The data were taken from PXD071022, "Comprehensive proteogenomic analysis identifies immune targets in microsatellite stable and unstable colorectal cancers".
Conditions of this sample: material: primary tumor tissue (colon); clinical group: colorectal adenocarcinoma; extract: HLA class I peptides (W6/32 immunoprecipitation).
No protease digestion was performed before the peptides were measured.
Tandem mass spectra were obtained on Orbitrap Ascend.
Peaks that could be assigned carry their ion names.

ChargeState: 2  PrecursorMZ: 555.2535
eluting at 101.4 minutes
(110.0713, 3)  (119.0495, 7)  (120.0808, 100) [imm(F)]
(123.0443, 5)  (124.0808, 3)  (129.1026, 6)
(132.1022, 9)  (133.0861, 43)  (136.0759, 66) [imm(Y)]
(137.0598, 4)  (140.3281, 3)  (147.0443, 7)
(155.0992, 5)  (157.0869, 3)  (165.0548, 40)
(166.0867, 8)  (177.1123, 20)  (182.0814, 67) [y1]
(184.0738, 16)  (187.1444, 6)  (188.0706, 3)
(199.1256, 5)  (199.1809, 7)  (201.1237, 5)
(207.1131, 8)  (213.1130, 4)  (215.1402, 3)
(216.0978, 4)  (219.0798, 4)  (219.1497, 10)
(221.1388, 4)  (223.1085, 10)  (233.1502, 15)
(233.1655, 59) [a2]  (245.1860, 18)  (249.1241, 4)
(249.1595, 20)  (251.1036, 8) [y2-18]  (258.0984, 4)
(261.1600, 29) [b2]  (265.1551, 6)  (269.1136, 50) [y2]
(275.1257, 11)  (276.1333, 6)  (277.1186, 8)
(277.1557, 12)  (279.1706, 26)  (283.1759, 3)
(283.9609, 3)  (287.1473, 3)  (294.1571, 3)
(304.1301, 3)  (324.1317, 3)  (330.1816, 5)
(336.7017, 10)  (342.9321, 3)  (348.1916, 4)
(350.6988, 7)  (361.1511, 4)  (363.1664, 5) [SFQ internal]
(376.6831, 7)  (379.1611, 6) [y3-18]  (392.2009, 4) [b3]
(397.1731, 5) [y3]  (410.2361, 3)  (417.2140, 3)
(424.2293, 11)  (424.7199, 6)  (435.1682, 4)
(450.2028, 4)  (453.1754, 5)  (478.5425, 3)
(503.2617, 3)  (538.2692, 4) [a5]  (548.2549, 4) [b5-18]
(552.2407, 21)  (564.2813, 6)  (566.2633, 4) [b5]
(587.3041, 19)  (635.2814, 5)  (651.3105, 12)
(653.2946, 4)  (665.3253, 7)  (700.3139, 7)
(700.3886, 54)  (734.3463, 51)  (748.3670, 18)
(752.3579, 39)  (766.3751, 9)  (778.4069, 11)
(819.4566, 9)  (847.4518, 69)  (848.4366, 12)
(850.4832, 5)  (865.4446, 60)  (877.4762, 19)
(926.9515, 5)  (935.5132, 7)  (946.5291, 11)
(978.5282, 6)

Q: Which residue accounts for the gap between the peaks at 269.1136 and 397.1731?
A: Difference 128.0595, in line with glutamine (Q) (residue mass 128.0586).

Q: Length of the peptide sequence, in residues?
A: Peptide length = 9 residues.

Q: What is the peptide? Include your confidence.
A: LFMSSFQSY (99%)